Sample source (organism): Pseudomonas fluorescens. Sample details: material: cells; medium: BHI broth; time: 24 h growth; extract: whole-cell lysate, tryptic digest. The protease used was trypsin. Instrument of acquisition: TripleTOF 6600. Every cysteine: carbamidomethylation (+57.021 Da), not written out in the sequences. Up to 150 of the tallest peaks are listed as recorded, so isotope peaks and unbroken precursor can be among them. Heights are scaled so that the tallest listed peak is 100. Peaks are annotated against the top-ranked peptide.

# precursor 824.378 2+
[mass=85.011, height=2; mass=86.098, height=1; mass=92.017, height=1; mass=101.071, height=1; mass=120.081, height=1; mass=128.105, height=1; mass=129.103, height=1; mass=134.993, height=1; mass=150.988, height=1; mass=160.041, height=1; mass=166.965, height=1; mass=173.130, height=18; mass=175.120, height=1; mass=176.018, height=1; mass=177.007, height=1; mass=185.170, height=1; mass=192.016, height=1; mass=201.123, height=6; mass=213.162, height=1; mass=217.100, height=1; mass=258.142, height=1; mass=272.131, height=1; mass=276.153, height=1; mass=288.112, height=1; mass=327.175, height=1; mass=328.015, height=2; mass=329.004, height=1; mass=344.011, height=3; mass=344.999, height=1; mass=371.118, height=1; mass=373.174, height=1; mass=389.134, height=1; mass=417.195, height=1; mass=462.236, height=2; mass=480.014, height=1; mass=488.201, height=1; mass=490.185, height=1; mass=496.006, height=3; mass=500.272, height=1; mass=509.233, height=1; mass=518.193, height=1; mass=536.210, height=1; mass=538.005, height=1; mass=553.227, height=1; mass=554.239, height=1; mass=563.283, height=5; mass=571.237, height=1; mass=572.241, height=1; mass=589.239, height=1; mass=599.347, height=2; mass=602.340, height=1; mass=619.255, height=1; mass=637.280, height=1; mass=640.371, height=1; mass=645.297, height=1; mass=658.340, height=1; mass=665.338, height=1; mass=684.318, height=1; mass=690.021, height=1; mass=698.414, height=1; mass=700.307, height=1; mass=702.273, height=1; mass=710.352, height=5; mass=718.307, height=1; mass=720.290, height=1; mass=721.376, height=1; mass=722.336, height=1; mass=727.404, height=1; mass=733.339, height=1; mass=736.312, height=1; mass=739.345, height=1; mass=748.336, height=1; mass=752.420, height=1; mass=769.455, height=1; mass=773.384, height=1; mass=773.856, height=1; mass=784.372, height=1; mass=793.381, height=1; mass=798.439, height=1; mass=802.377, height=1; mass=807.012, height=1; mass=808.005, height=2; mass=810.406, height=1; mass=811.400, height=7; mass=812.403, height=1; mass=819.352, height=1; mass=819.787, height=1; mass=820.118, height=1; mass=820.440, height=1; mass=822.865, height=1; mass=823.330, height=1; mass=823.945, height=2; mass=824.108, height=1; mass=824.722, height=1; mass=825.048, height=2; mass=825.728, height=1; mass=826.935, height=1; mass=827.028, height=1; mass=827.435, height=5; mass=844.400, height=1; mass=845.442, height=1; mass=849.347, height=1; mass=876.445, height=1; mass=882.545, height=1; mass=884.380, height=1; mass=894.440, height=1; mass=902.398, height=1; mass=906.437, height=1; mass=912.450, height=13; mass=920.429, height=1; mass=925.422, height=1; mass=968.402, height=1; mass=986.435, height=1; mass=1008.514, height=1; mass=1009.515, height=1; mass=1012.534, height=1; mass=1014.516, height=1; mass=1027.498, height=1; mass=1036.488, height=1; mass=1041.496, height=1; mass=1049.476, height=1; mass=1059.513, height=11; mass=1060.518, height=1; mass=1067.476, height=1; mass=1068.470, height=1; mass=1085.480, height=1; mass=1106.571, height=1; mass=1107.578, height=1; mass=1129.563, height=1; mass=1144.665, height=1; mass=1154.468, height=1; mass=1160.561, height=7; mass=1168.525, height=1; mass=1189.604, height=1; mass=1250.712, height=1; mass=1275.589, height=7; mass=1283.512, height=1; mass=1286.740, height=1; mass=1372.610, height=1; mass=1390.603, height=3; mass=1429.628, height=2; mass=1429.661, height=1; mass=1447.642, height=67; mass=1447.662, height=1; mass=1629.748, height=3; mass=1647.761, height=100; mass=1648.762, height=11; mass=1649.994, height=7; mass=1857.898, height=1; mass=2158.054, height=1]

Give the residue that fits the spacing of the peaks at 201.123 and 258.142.
Taking the difference yields 57.019, in agreement with glycine (G), residue mass 57.021.

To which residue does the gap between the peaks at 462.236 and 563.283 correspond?
Gap 101.047: threonine (T), residue mass 101.048.

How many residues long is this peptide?
It has 14 residues.

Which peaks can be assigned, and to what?
| m/z | ion |
|---|---|
| 276.153 | y2 +EK |
| 462.236 | y3 +W |
| 563.283 | y4 +T |
| 710.352 | y5 +F |
| 811.400 | y6 +T |
| 912.450 | y7 +T |
| 1059.513 | y8 +F |
| 1160.561 | y9 +T |
| 1275.589 | y10 +D |
| 1447.642 | y12 +GD |
| 773.856 | y13++ +V |
| 201.123 | b2 +TV |
| 258.142 | b3 +G |
| 373.174 | b4 +D |
| 488.201 | b5 +D |
| 736.312 | b7 +TF |
| 1085.480 | b10 +TTF |
| 1372.610 | b12 +TW |
| 129.103 | y1-H2O |
| 793.381 | y6-H2O |
| 894.440 | y7-H2O |
| 1041.496 | y8-H2O |
| 1429.628 | y12-H2O |
| 571.237 | b6-H2O |
| 718.307 | b7-H2O |
| 819.352 | b8-H2O |
| 1067.476 | b10-H2O |
| 1168.525 | b11-H2O |
| 173.130 | a2 |
| 1647.761 | parent |
| 389.134 | internal GDDT |
| 120.081 | imm. F |
| 572.241 | b6-H2O 13C |
| 812.403 | y6 13C |
| 1060.518 | y8 13C |
| 1068.470 | b10-H2O 13C |
| 1648.762 | parent 13C |

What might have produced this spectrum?
TVGDDTFTTFTWEK
Match confidence: 0.95
Next best: TVDGDTFTTFTWEK - 0.05
The fragments do not clearly separate these candidates.